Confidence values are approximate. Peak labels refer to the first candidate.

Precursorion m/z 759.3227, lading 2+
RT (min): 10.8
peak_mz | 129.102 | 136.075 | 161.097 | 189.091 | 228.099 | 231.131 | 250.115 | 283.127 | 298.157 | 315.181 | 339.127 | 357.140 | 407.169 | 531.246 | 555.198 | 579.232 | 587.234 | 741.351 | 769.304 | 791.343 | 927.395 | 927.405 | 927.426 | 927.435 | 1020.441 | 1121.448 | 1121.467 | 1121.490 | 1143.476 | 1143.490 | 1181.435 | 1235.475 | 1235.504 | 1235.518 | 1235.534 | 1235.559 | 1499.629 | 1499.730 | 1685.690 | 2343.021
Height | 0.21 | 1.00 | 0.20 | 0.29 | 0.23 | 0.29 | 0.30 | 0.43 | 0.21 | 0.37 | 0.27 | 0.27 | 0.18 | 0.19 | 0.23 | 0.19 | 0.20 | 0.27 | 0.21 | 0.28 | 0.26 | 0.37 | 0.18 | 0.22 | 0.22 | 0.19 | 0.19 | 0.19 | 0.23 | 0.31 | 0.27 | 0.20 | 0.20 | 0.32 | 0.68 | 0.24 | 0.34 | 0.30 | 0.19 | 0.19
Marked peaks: imm. Y = 136.08 | a2 = 161.10 | b2 = 189.09 | b3-18 = 228.10 | y2 = 283.13 | b4-18 = 357.14 | y6 = 741.35 | y7 = 927.43 | b9 = 1020.44 | b10 = 1121.47 | y9 = 1143.49 | b11 = 1235.52
Top hit: STGESEWKDTNYT (99%)
Mods: none
Elemental formula: C64H92N16O27
Calculated monoisotopic mass: 1516.6318 Da
Mass error: -0.6 ppm
Source protein: Complement component 1 Q subcomponent-binding protein, mitochondrial (C1QBP, Q07021)
Position in protein: 213-225
Organism: Homo sapiens
Neutral mass: 1516.631 Da
Stretches of unproven order: S1-T2, G3-E4, S5-E6, K8-D9, Y12-T13

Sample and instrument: Sample from Homo sapiens. No protease step here; the peptides were measured undigested. Spectra were acquired on TripleTOF 5600.